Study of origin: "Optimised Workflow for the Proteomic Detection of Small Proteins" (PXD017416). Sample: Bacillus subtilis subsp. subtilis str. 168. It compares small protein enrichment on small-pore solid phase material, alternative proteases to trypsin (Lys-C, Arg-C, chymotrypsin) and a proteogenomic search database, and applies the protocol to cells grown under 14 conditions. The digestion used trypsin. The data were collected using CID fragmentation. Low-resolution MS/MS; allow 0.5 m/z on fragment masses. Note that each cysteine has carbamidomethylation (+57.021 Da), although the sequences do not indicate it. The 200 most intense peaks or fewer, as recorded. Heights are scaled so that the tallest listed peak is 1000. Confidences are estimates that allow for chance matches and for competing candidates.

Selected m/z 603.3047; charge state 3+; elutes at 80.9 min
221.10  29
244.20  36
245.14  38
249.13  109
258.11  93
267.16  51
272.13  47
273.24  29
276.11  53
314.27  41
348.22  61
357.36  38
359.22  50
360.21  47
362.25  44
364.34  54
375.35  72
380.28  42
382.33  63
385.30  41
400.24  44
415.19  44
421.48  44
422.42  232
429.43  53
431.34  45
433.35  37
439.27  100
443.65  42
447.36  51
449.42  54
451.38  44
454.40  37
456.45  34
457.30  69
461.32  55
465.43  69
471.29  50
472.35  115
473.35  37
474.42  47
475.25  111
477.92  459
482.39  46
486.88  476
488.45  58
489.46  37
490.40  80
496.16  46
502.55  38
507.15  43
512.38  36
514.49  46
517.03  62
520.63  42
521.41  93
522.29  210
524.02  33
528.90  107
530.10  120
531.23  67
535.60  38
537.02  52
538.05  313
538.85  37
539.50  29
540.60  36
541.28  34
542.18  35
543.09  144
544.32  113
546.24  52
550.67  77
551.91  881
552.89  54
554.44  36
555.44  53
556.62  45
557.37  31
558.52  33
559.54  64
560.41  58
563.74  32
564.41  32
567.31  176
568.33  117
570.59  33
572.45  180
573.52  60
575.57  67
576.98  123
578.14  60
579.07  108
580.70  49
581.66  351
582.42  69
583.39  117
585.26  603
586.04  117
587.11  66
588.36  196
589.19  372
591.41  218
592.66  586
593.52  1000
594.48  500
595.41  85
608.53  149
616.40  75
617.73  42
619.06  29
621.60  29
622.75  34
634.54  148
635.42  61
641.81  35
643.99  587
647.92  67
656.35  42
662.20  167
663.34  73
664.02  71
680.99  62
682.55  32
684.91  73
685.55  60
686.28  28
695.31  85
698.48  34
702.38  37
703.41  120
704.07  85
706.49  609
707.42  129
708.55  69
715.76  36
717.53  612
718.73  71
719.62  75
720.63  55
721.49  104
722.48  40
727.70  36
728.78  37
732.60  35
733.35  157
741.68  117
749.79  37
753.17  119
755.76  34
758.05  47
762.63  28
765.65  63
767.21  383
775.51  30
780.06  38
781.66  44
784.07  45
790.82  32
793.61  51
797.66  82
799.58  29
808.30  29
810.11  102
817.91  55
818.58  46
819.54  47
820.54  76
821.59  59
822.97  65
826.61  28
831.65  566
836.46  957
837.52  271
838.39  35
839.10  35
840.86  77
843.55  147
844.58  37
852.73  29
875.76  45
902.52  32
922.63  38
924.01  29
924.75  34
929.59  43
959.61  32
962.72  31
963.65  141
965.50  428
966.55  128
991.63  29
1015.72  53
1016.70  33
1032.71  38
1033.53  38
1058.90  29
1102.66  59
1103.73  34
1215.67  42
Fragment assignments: y3+ +VEK at 375.35, y4+ +F at 522.29, y5+ +A at 593.52, y6+ +I at 706.49, y7+ +H at 843.55, y7++ at 422.42, y8++ +E at 486.88, b4+ at 521.41, b5+ +L at 634.54, b6+ +S at 721.49, b7+ +D at 836.46, b8+ +E at 965.50, b9++ +H at 551.91, b10+ +I at 1215.67, b10++ at 608.53, b11++ +A at 643.99, b12++ +F at 717.53, b13++ +V at 767.21, b14++ +E at 831.65, y2-H2O+ at 258.11, b6-H2O+ at 703.41, y5+ 13C at 594.48, b5+ 13C at 635.42, y6+ 13C at 707.42, b6+ 13C at 722.48, b7+ 13C at 837.52, y7+ 13C at 844.58, b8+ 13C at 966.55
Rank 1: [+43.0058]-ARSYLSDEHIAFVEK
Match probability: 45%